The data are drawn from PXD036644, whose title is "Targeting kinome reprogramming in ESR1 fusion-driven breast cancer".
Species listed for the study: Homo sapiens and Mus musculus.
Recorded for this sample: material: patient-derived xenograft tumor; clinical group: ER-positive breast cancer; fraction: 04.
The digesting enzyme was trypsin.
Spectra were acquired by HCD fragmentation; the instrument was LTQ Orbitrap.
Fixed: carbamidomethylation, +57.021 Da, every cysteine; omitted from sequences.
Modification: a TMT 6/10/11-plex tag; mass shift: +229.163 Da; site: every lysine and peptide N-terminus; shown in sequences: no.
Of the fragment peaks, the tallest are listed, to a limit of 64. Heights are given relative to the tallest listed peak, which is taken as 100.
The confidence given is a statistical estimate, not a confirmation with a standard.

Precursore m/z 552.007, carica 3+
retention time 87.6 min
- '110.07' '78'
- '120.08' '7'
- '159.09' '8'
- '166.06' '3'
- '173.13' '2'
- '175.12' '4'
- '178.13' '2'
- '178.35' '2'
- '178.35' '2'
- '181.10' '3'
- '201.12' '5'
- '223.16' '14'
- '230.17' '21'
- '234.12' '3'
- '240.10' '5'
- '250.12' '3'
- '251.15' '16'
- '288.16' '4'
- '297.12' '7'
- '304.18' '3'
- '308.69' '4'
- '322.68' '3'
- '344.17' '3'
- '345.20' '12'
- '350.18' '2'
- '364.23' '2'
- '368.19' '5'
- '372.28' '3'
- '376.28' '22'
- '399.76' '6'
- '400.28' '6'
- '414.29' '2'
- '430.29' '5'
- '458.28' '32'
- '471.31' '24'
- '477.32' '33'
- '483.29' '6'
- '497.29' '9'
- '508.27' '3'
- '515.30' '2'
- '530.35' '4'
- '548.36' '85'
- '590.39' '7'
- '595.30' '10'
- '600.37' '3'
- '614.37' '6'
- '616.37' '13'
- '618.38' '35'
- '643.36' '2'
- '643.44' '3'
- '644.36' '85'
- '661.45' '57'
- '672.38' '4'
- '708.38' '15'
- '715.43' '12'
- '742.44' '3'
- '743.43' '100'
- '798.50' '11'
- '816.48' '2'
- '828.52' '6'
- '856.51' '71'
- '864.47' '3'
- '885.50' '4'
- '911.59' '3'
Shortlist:
- DLWVLHLATK [0.99]
PTMs: only the fixed ones | Elemental formula: C73[13C]8H130N16[15N]2O18 | Theoretical neutral mass: 1653.0020 Da | Share of listed intensity explained: 77% | Backbone bonds with an ion: 9 of 9 | Observed mass: 1652.999 Da | Residues whose order the peaks leave open: none
Fragment ions: 376.28 y1 | 477.32 y2 | 548.36 y3 | 661.45 y4 | 798.50 y5 | 399.76 y5^2 | 911.59 y6 | 345.20 b1 | 458.28 b2 | 644.36 b3 | 743.43 b4 | 856.51 b5 | 497.29 b6^2 | 530.35 y3-H2O | 643.44 y4-H2O | 430.29 a2 | 616.37 a3 | 715.43 a4 | 828.52 a5 | 223.16 LH-CO internal | 251.15 LH internal | 364.23 LHL internal | 110.07 imm. H | 159.09 imm. W | 230.17 intact tag